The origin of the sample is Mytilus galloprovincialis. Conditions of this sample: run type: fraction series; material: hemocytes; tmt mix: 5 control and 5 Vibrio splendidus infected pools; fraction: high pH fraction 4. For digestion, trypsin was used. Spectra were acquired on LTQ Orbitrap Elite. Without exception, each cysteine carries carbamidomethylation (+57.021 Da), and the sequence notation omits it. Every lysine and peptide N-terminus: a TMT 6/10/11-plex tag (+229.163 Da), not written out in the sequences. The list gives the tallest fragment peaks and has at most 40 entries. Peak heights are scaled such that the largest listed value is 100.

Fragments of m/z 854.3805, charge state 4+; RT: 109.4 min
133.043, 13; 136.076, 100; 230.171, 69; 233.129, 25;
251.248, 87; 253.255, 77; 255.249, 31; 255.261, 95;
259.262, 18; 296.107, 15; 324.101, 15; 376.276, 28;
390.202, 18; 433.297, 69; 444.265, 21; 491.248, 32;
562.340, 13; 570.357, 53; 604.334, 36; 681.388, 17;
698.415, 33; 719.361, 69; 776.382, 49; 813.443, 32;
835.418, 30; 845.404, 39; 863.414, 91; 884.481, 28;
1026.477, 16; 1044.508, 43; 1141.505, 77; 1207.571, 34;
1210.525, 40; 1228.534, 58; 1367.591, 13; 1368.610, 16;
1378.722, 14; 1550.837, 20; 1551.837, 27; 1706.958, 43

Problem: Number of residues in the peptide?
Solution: Its length is 25 residues.

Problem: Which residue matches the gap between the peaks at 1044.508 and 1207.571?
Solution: The distance between the peaks is 163.063, which fits the residue mass of tyrosine (Y), 163.063.

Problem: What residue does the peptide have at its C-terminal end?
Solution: Residue: lysine (K).

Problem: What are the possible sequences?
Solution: CTIDGSYDSIQCTGPYCYCADQHGK
Probability correct: 99%

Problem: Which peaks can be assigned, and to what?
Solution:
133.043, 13 [C(cam) immonium]; 136.076, 100 [Y immonium]; 230.171, 69 [cleaved tag]; 233.129, 25 [n/a];
251.248, 87 [n/a]; 253.255, 77 [n/a]; 255.249, 31 [n/a]; 255.261, 95 [n/a];
259.262, 18 [n/a]; 296.107, 15 [internal-YC-CO]; 324.101, 15 [internal-YC]; 376.276, 28 [y(1)];
390.202, 18 [b(1)]; 433.297, 69 [y(2)]; 444.265, 21 [n/a]; 491.248, 32 [b(2)];
562.340, 13 [n/a]; 570.357, 53 [y(3)]; 604.334, 36 [b(3)]; 681.388, 17 [y(4)-NH3];
698.415, 33 [y(4)]; 719.361, 69 [b(4)]; 776.382, 49 [b(5)]; 813.443, 32 [y(5)];
835.418, 30 [a(6)]; 845.404, 39 [b(6)-H2O]; 863.414, 91 [b(6)]; 884.481, 28 [y(6)];
1026.477, 16 [b(7)]; 1044.508, 43 [y(7)]; 1141.505, 77 [b(8)]; 1207.571, 34 [y(8)];
1210.525, 40 [b(9)-H2O]; 1228.534, 58 [b(9)]; 1367.591, 13 [n/a]; 1368.610, 16 [n/a];
1378.722, 14 [n/a]; 1550.837, 20 [n/a]; 1551.837, 27 [n/a]; 1706.958, 43 [n/a]

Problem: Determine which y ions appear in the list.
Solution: y1, y2, y3, y4, y5, y6, y7 and y8.

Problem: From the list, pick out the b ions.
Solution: b1, b2, b3, b4, b5, b6, b7, b8 and b9.

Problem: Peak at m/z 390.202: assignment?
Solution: That peak, m/z 390.202, is b(1): the first residue (C), charge 1+.